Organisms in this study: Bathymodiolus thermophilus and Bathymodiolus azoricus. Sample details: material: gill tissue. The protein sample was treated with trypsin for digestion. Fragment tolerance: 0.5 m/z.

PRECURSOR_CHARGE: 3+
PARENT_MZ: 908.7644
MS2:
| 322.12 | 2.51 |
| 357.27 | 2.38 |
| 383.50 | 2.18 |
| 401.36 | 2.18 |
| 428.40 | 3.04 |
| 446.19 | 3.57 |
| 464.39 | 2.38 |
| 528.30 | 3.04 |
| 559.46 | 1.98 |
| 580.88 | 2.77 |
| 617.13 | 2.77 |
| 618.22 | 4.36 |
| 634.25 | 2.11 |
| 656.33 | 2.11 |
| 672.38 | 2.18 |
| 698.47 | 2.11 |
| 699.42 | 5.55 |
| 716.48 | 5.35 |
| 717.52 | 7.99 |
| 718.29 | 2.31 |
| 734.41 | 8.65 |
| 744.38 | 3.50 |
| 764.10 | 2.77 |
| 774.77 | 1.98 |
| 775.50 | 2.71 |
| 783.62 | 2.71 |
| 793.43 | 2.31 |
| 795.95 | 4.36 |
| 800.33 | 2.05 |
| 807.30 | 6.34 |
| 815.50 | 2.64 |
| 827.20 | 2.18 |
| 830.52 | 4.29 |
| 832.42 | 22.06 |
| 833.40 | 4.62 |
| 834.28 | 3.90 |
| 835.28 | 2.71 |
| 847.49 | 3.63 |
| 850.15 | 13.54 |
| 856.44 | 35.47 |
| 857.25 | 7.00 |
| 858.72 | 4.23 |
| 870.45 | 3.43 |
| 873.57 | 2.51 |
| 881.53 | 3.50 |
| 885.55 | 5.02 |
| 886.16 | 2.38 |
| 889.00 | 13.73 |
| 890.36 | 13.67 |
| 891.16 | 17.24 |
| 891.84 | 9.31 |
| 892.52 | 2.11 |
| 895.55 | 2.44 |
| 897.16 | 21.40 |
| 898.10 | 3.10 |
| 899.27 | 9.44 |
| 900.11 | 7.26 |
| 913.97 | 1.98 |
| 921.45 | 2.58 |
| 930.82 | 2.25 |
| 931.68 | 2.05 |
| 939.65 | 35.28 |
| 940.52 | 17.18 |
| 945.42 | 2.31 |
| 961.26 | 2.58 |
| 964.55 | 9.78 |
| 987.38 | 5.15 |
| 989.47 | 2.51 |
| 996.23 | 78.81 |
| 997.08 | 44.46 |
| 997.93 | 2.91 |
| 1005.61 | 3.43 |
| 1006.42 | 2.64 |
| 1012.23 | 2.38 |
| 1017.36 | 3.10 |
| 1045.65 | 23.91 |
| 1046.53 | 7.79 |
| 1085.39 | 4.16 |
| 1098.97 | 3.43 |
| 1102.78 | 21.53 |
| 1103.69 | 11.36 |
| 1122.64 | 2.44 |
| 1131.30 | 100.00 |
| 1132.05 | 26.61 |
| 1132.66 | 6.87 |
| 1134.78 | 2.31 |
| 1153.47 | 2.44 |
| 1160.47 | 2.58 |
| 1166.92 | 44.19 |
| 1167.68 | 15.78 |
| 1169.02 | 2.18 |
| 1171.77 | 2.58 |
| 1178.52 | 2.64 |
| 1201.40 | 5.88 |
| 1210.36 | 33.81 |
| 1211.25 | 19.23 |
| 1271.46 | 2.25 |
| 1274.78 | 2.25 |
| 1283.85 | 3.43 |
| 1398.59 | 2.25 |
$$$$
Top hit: ASFSAGNVITIDDTTATHQAEAASAM[Oxidation]K - 98%
Modifications: oxidation on M26; Calculated mass: 2723.2708 Da; Bonds covered: 11 of 26; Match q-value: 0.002; Measured neutral mass: 2723.271 Da
Fragment matches: 446.19 (b5-H2O), 734.41 (b8), 832.42 (y16++), 847.49 (b9), 856.44 (y25+++), 889.00 (y17++), 939.65 (y18++), 996.23 (y19++), 1045.65 (y20++), 1102.78 (y21++), 1131.30 (y22++), 1160.47 (y11), 1166.92 (y23++), 1210.36 (y24++)